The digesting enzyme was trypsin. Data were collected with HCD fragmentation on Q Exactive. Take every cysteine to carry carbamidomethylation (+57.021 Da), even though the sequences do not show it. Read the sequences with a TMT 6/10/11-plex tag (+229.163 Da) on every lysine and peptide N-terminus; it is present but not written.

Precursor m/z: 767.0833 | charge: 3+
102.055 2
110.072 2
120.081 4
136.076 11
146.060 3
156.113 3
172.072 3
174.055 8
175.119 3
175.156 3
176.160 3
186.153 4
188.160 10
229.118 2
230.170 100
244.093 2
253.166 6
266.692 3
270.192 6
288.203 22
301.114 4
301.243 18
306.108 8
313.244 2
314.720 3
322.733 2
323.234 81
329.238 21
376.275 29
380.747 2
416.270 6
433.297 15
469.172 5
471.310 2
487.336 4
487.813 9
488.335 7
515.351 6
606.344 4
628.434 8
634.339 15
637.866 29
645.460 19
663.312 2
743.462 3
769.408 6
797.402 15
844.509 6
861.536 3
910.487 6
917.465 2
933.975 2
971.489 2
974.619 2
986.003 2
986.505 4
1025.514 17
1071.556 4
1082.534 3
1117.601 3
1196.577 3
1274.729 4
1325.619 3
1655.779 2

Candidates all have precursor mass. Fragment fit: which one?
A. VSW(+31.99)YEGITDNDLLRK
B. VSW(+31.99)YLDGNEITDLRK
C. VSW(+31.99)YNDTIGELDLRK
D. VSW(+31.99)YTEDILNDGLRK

Result: B, VSW(+31.99)YLDGNEITDLRK.

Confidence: highly likely
Fragment ions: 376.275 = y1 +K; 266.692 = y2^2 +R; 645.460 = y3 +L; 323.234 = y3^2; 380.747 = y4^2 +D; 861.536 = y5 +T; 974.619 = y6 +I; 487.813 = y6^2; 1274.729 = y9 +GNE; 637.866 = y9^2; 986.003 = y14^2; 329.238 = b1 +V; 416.270 = b2 +S; 634.339 = b3 +W(+31.99); 797.402 = b4 +Y; 910.487 = b5 +L; 1025.514 = b6 +D; 1082.534 = b7 +G; 1196.577 = b8 +N; 1325.619 = b9 +E; 515.351 = y2-17; 628.434 = y3-17; 314.720 = y3-17^2; 743.462 = y4-17; 844.509 = y5-17; 933.975 = y13-17^2; 301.243 = a1; 606.344 = a3; 769.408 = a4; 172.072 = int(GN); 229.118 = int(LD); 244.093 = int(NE); 270.192 = int(LR); 301.114 = int(GNE); 306.108 = int(SW(+31.99)); 469.172 = int(SW(+31.99)Y); 102.055 = imm(E); 136.076 = imm(Y); 230.170 = cleaved tag; 986.505 = y14^2 iso1